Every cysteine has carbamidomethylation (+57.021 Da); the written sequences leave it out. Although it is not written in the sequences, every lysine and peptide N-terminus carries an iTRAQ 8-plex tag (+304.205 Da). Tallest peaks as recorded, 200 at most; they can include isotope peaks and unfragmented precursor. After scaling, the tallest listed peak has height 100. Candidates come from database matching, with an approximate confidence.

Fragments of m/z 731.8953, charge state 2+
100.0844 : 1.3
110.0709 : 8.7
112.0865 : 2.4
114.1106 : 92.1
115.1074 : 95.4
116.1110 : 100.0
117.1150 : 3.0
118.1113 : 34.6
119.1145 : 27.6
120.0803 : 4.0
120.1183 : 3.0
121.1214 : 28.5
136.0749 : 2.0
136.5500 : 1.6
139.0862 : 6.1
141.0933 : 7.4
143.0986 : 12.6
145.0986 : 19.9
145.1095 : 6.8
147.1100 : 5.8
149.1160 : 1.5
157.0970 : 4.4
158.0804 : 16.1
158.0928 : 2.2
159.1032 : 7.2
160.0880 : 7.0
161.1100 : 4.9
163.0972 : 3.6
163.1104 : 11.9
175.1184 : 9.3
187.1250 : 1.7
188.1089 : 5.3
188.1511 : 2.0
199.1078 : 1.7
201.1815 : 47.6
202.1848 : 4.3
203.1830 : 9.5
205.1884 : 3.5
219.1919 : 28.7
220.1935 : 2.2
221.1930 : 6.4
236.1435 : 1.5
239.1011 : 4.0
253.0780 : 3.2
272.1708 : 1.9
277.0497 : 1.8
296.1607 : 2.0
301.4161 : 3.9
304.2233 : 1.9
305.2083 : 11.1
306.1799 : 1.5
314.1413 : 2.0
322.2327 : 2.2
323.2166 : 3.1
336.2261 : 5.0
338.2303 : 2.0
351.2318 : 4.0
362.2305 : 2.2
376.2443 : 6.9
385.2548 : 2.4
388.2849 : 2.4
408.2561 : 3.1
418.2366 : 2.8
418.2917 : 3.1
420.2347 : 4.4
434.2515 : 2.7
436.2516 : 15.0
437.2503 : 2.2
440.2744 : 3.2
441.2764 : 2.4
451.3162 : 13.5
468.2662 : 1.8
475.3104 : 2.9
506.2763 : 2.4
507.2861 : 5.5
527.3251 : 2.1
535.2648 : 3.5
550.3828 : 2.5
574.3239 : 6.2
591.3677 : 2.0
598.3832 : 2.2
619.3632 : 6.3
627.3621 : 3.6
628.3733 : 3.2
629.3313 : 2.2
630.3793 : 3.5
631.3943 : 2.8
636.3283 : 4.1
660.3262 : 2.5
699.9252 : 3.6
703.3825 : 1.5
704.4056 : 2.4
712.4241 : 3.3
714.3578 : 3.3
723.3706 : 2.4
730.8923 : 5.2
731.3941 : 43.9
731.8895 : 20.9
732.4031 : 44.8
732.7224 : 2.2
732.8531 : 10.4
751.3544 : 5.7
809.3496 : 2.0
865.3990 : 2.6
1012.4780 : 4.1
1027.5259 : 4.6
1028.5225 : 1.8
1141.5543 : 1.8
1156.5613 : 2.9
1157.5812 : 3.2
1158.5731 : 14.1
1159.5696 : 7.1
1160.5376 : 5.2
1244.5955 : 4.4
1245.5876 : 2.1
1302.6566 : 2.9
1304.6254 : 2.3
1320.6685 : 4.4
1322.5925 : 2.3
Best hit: MAEDNFK [0.90]
Modifications: only the fixed ones | Formula: C50[13C]14H103N15[15N]2O19S | Share of listed intensity explained: 46% | Cleavages seen: 6 of 6 | Taxon: Penaeus vannamei | Observed mass: 1461.776 Da
Fragment assignments:
  116.1110 reporter ion
  115.1074 reporter ion
  114.1106 reporter ion
  118.1113 reporter ion
  121.1214 reporter ion
  119.1145 reporter ion
  731.8895 parent²⁺
  436.2516 b1
  451.3162 y1
  305.2083 tag ion
  751.3544 b4
  507.2861 b2
  1027.5259 y6
  636.3283 b3
  712.4241 y3
  408.2561 a1
  117.1150 reporter ion
  120.1183 reporter ion
  865.3990 b5
  723.3706 parent-NH3²⁺
  598.3832 y2
  1028.5225 y6 iso1

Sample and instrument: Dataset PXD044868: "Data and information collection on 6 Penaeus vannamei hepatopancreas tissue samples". Biological source: Penaeus vannamei. Sample conditions: material: hepatopancreas; treatment: white spot syndrome virus infection; time: 12 h post infection. Proteins were digested with trypsin. For these measurements the instrument was Q Exactive HF.